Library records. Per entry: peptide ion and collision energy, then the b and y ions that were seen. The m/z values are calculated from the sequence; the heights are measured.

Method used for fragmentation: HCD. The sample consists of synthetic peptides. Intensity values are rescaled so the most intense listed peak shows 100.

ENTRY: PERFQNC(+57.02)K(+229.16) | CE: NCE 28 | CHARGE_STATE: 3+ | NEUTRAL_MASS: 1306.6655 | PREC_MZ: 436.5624
{329.669, 11} [b5^2+];{376.276, 44} [y1];{536.306, 33} [y2];
{541.292, 22} [y6^2+];{605.814, 100} [y7^2+];{650.349, 22} [y3];
{658.331, 11} [b5];{772.374, 11} [b6]
//

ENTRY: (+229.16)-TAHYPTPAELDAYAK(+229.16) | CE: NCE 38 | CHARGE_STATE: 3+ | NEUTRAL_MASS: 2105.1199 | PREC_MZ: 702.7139
{270.161, 23} [b3^2+];{331.218, 9} [b1];{351.692, 25} [b4^2+];
{376.276, 39} [y1];{400.219, 6} [b5^2+];{402.255, 41} [b2];
{447.313, 53} [y2];{450.742, 16} [b6^2+];{499.269, 1} [b7^2+];
{534.787, 10} [b8^2+];{539.314, 100} [b3];{599.309, 11} [b9^2+];
{603.832, 2} [y9^2+];{610.376, 38} [y3];{655.851, 1} [b10^2+];
{681.413, 35} [y4];{702.377, 60} [b4];{713.364, 6} [b11^2+];
{748.883, 1} [b12^2+];{796.440, 32} [y5];{799.430, 4} [b5];
{900.478, 12} [b6];{909.524, 11} [y6];{1038.567, 5} [y7];
{1109.604, 4} [y8];{1206.657, 9} [y9]
//

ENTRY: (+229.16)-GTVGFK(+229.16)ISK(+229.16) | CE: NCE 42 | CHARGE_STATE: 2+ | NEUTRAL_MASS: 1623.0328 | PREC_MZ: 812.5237
{287.192, 39} [b1];{376.276, 76} [y1];{388.239, 100} [b2];
{463.308, 77} [y2];{487.308, 56} [b3];{524.831, 18} [b6^2+];
{544.329, 59} [b4];{569.373, 18} [y6^2+];{576.392, 54} [y3];
{691.398, 35} [b5];{933.650, 27} [y4];{1048.656, 62} [b6];
{1137.740, 35} [y6];{1161.740, 16} [b7];{1236.808, 11} [y7]
//

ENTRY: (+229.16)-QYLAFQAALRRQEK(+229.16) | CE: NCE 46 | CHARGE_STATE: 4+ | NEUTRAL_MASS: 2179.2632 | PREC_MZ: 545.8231
{120.081, 100} [Imm-F];{253.163, 4} [y2^2+];{315.865, 1} [y5^3+];
{317.192, 2} [y3^2+];{358.229, 94} [b1];{376.276, 55} [y1];
{377.238, 2} [y7^3+];{395.243, 5} [y4^2+];{400.917, 1} [y8^3+];
{443.604, 2} [y9^3+];{492.626, 2} [y10^3+];{505.318, 9} [y2];
{516.305, 2} [y11^3+];{521.292, 97} [b2];{554.000, 3} [y12^3+];
{565.354, 4} [y7^2+];{600.872, 8} [y8^2+];{602.339, 2} [b13^3+];
{608.354, 11} [y13^3+];{633.377, 17} [y3];{634.376, 63} [b3];
{664.902, 6} [y9^2+];{705.413, 47} [b4];{738.436, 6} [y10^2+];
{773.954, 5} [y11^2+];{774.454, 6} [b11^2+];{830.496, 3} [y12^2+];
{852.482, 6} [b5];{912.028, 3} [y13^2+]
//

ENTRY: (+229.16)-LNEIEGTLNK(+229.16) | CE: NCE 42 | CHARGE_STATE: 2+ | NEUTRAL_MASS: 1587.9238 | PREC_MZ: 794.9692
{343.254, 55} [b1];{376.276, 88} [y1];{457.297, 43} [b2];
{490.319, 32} [y2];{586.340, 100} [b3];{603.403, 21} [y3];
{699.424, 26} [b4];{704.450, 9} [y4];{761.472, 30} [y5];
{828.466, 22} [b5];{885.488, 16} [b6];{890.514, 13} [y6];
{986.536, 14} [b7];{1003.599, 8} [y7];{1099.620, 6} [b8]
//

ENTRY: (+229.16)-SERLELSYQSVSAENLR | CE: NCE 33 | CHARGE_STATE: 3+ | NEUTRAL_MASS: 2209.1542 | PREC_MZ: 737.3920
{175.119, 88} [y1];{288.203, 16} [y2];{301.677, 37} [b3^2+];
{317.202, 12} [b1];{358.219, 12} [b4^2+];{402.246, 40} [y3];
{422.740, 57} [b5^2+];{446.245, 11} [b2];{479.282, 8} [b6^2+];
{522.798, 30} [b7^2+];{531.289, 16} [y4];{602.326, 30} [y5];
{604.330, 32} [b8^2+];{668.359, 84} [b9^2+];{689.358, 100} [y6];
{711.875, 62} [b10^2+];{715.430, 12} [b4];{761.409, 21} [b11^2+];
{788.426, 39} [y7];{804.925, 18} [b12^2+];{840.444, 9} [b13^2+];
{844.473, 14} [b5];{875.458, 76} [y8];{904.965, 11} [b14^2+];
{961.987, 10} [b15^2+];{1003.517, 41} [y9];{1018.529, 11} [b16^2+];
{1044.589, 14} [b7];{1166.580, 18} [y10];{1207.652, 14} [b8];
{1253.612, 32} [y11];{1335.711, 10} [b9];{1366.696, 19} [y12];
{1495.739, 12} [y13]
//

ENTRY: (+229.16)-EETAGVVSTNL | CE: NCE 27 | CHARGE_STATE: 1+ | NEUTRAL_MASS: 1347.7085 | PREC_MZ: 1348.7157
{359.213, 8} [b1];{488.255, 14} [b2];{589.303, 17} [b3];
{632.361, 3} [y6];{660.340, 31} [b4];{717.362, 21} [b5];
{816.430, 86} [b6];{861.468, 2} [y9];{915.498, 100} [b7];
{990.510, 2} [y10];{1002.531, 30} [b8];{1103.578, 18} [b9];
{1217.621, 24} [b10]
//

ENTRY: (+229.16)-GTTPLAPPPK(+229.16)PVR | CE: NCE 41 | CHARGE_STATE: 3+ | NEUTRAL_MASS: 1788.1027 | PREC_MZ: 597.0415
{175.119, 30} [y1];{287.192, 4} [b1];{371.240, 11} [y3];
{388.239, 13} [b2];{413.279, 5} [y5^2+];{461.805, 41} [y6^2+];
{489.287, 100} [b3];{510.332, 71} [y7^2+];{545.850, 9} [y8^2+];
{586.340, 3} [b4];{650.919, 8} [y10^2+];{699.424, 64} [b5];
{709.942, 2} [b10^2+];{770.461, 44} [b6];{825.551, 28} [y5];
{922.604, 53} [y6];{1019.656, 61} [y7];{1090.693, 14} [y8];
{1203.777, 4} [y9];{1300.830, 8} [y10]
//

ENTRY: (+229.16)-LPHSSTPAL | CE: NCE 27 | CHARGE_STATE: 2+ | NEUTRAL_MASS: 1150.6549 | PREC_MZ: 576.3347
{132.102, 1} [y1];{203.139, 3} [y2];{300.192, 100} [y3];
{332.703, 5} [b4^2+];{343.254, 8} [b1];{376.219, 6} [b5^2+];
{401.239, 9} [y4];{426.742, 29} [b6^2+];{475.269, 2} [b7^2+];
{510.787, 65} [b8^2+];{577.366, 14} [b3];{664.398, 8} [b4];
{751.430, 14} [b5];{809.415, 3} [y8];{852.478, 76} [b6]
//

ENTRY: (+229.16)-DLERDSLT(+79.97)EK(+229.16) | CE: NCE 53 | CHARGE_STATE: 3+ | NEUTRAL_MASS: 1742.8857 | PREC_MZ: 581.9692
{345.197, 100} [b1];{372.216, 7} [b4^2+];{376.276, 35} [y1];
{400.212, 2} [y4^2+];{429.730, 13} [b5^2+];{458.281, 43} [b2];
{473.246, 5} [b6^2+];{505.318, 18} [y2];{587.324, 32} [b3];
{945.484, 2} [b6]
//

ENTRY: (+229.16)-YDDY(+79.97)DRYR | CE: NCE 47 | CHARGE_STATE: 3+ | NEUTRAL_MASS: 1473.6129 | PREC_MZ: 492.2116
{175.119, 100} [y1];{247.645, 72} [y3^2+];{305.159, 6} [y4^2+];
{338.182, 81} [y2];{393.234, 39} [b1];{426.674, 26} [y5^2+];
{484.187, 13} [y6^2+];{494.283, 8} [y3];{508.260, 63} [b2];
{541.701, 7} [y7^2+];{623.287, 71} [b3];{852.340, 3} [y5];
{967.367, 3} [y6]
//

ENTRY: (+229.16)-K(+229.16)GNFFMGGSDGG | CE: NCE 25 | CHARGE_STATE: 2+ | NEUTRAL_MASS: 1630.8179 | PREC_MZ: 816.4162
{133.061, 1} [y2];{248.088, 2} [y3];{392.141, 1} [y5];
{449.163, 4} [y6];{580.203, 4} [y7];{587.428, 3} [b1];
{592.339, 21} [b6^2+];{620.849, 11} [b7^2+];{649.360, 11} [b8^2+];
{692.876, 16} [b9^2+];{727.272, 1} [y8];{750.389, 100} [b10^2+];
{758.492, 3} [b3];{778.900, 13} [b11^2+];{874.340, 1} [y9];
{905.561, 3} [b4];{1052.629, 5} [b5];{1183.670, 5} [b6];
{1240.691, 2} [b7];{1297.713, 1} [b8]
//

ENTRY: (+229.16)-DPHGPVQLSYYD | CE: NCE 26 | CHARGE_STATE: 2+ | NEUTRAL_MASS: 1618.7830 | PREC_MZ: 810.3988
{297.108, 15} [y2];{345.197, 100} [b1];{416.729, 10} [b6^2+];
{460.171, 3} [y3];{480.759, 64} [b7^2+];{537.301, 74} [b8^2+];
{547.203, 3} [y4];{579.309, 40} [b3];{580.817, 62} [b9^2+];
{636.330, 15} [b4];{660.288, 5} [y5];{662.348, 55} [b10^2+];
{733.383, 2} [b5];{743.880, 49} [b11^2+];{788.346, 7} [y6];
{832.451, 26} [b6];{960.510, 20} [b7];{984.467, 5} [y8];
{1041.489, 14} [y9];{1073.594, 15} [b8];{1160.626, 9} [b9];
{1275.600, 66} [y11];{1323.689, 7} [b10]
//

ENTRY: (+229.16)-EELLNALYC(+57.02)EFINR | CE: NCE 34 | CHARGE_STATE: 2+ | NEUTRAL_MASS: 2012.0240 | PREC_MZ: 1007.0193
{175.119, 44} [y1];{289.162, 16} [y2];{359.213, 65} [b1];
{402.246, 11} [y3];{488.255, 100} [b2];{549.314, 44} [y4];
{601.339, 81} [b3];{678.357, 8} [y5];{714.424, 59} [b4];
{828.466, 38} [b5];{838.388, 17} [y6];{899.504, 45} [b6];
{1001.451, 27} [y7];{1012.588, 42} [b7];{1114.535, 17} [y8];
{1175.651, 13} [b8];{1185.572, 15} [y9];{1299.615, 21} [y10];
{1335.682, 3} [b9];{1412.699, 11} [y11];{1464.724, 4} [b10];
{1525.783, 7} [y12];{1611.793, 1} [b11];{1654.826, 3} [y13]
//